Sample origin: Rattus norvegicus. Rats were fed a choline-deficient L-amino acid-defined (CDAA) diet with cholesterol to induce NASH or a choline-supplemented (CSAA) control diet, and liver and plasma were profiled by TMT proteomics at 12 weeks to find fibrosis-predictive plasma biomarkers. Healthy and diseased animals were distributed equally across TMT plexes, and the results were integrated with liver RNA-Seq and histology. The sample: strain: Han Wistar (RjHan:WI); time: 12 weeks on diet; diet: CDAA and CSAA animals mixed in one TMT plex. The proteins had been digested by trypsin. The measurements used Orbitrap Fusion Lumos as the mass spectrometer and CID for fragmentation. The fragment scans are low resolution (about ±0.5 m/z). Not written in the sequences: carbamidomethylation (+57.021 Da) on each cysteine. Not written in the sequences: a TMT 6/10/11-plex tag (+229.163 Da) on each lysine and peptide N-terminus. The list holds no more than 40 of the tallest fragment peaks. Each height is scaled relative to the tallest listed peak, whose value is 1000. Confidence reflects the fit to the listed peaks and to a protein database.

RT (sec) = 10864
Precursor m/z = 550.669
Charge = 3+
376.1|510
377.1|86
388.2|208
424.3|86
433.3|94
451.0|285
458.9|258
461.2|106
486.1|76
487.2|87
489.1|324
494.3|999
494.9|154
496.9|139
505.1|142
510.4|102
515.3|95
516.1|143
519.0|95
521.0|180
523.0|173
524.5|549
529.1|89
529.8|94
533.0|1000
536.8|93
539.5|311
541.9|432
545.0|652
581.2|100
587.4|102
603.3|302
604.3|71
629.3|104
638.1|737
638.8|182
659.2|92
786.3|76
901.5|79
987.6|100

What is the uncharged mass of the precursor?
The expression (m/z − 1.00728) × 3 evaluates to 1648.985 Da.

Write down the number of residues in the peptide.
10 amino acid residues.

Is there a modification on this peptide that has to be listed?
No modifications to list.

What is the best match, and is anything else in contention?
TTILQNFNLK
Est. probability: 99%

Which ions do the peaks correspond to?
{"y1": 376.1, "y2": 489.1, "y3": 603.3, "y6++": 496.9, "b5": 786.3, "b6++": 451.0, "b7++": 524.5, "b8++": 581.2, "b9++": 638.1, "b7-H2O++": 515.3, "y1 13C": 377.1, "y3 13C": 604.3}

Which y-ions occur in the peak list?
y1, y2, y3 and y6.